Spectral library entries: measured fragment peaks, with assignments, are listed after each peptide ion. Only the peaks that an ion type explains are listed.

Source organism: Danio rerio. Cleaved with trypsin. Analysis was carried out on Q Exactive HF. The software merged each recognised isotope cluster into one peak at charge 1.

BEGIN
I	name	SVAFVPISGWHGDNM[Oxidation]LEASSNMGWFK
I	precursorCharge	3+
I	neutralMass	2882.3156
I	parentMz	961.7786
MZ,Relative,ion
211.145,3,int. PI
219.113,7,int. AF
240.135,3,b3-18
258.145,33,b3
294.182,7,y2
298.177,2,int. PIS
318.181,3,int. VAF
377.220,14,a4
387.204,13,b4-18
405.214,24,b4
476.288,3,a5
480.260,3,y3
486.270,6,b5-18
504.284,2,b5
537.283,5,y4
668.327,5,y5
678.335,5,int. PISGWH
869.394,8,y7
956.431,10,y8
1027.470,19,y9
1156.503,3,y10
1702.721,4,y15
1839.769,6,y16
2169.929,10,y19
2316.061,38,y21-64
2362.028,13,y21-18
2380.050,100,y21
2479.123,9,y22
END
P(correct): 0.99

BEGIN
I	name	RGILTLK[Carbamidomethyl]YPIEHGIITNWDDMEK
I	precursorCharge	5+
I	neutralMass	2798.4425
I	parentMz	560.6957
MZ,Relative,ion
197.128,9,int. LT-18
215.140,21,int. LT
216.098,8,int. TN
243.135,16,int. IE
258.145,26,y2-18
276.155,20,y2
403.657,14,y6-17(2+)
407.196,34,y3
440.299,8,b4
522.225,72,y4
541.348,17,b5
588.019,25,b15(3+)
637.248,100,y5
654.437,36,b6
659.714,10,b17(3+)
822.519,24,b7-17
823.333,28,y6
839.547,29,b7
923.052,8,b16-18(2+)
985.581,24,b8-17
1002.608,38,b8
1762.037,13,b15
1846.076,33,b16-17
END
P(correct): 0.90